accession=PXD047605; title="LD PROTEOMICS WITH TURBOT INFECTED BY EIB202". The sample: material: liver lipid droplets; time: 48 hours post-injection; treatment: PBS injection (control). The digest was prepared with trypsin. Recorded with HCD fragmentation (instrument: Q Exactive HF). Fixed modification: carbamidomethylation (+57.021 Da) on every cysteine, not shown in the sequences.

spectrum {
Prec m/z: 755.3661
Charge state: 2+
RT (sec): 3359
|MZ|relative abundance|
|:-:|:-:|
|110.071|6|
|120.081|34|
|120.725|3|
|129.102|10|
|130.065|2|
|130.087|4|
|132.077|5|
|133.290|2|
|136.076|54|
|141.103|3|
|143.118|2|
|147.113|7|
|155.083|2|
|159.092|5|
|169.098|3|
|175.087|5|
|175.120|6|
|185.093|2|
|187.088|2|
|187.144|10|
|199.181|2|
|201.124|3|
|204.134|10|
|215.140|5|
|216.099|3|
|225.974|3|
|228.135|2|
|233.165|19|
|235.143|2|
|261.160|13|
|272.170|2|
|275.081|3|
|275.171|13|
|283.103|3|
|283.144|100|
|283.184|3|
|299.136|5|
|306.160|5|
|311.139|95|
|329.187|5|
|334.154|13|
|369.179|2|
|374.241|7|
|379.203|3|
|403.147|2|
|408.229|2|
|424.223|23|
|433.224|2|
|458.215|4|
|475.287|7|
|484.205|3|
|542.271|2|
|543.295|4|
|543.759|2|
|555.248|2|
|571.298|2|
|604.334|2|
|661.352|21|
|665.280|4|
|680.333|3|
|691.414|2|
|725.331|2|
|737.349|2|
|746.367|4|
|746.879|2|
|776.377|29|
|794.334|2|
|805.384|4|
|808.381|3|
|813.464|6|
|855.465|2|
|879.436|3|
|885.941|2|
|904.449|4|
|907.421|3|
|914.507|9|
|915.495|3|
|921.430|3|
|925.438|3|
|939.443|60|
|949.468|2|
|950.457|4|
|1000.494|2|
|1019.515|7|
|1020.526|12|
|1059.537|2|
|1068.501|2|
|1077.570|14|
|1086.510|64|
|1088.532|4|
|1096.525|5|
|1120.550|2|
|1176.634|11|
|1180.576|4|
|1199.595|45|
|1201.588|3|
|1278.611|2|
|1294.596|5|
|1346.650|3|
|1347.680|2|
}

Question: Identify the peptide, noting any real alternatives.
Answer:
1) YFLFYDGETVAGK | 99%

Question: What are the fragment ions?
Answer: {"147.11": "y(1)", "204.13": "y(2)", "275.17": "y(3)", "374.24": "y(4)", "475.29": "y(5)", "604.33": "y(6)", "661.35": "y(7)", "776.38": "y(8)", "939.44": "y(9)", "1086.51": "y(10)", "543.76": "y(10)²⁺", "1199.60": "y(11)", "311.14": "b(2)", "424.22": "b(3)", "129.10": "y(1)-H2O", "130.09": "y(1)-NH3", "921.43": "y(9)-H2O", "1068.50": "y(10)-H2O", "283.14": "a(2)", "746.37": "prec-H2O²⁺", "201.12": "internal TV", "228.14": "internal VAG", "233.17": "internal FL-CO", "261.16": "internal FL", "403.15": "internal DGET", "408.23": "internal FLF", "120.08": "imm(F)", "136.08": "imm(Y)"}

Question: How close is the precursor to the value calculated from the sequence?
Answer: The calculated value is m/z 755.3666, and the resulting error is -0.7 ppm.